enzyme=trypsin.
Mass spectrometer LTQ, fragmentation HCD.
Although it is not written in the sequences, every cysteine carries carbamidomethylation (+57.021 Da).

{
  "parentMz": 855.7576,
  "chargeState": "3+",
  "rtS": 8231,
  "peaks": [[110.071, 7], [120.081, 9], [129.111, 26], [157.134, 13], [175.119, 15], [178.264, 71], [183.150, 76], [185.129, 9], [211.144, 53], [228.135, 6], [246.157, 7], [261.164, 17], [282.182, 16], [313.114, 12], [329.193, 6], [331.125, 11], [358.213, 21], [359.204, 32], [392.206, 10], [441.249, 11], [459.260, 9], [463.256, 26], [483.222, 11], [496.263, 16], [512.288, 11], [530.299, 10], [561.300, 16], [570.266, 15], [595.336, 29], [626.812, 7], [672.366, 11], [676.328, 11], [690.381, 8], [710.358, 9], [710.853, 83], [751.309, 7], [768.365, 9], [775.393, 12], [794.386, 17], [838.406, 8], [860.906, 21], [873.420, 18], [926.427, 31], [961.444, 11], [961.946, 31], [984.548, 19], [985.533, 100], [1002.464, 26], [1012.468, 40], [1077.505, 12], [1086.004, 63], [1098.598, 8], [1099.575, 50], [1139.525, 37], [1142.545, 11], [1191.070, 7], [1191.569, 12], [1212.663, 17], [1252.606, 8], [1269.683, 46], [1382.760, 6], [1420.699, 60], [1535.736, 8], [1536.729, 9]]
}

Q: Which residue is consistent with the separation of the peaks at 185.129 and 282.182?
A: Subtraction gives 97.053, which matches the residue mass of proline (P) (97.053).

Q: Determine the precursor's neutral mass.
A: M = (m/z − 1.00728) × 3 = 2564.251 Da.

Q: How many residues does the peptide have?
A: Its length is 23 residues.

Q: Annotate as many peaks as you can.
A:
175.12: y1 +R
359.20: y3 +PS
496.26: y4 +H
595.34: y5 +V
710.36: y6 +D
873.42: y7 +Y
1002.46: y8 +E
1139.53: y9 +H
570.27: y9++
1252.61: y10 +L
626.81: y10++
1420.70: y12 +PA
710.85: y12++
1535.74: y13 +D
768.37: y13++
860.91: y15++ +NA
926.43: y16++ +M
961.95: y17++ +A
1012.47: y18++ +T
1086.00: y19++ +F
1142.55: y20++ +I
1191.07: y21++ +P
794.39: y21+++
185.13: b2 +LA
282.18: b3 +P
838.41: b16-NH3++
157.13: a2
183.15: internal PI-CO
211.14: internal PI
358.21: internal PIF
459.26: internal PIFT
530.30: internal PIFTA
110.07: immonium H
120.08: immonium F
1191.57: y21++ M+1
1536.73: y13 M+1

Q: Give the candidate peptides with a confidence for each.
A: LAPIFTAMNADPALHEYDVHPSR
Match probability: 99%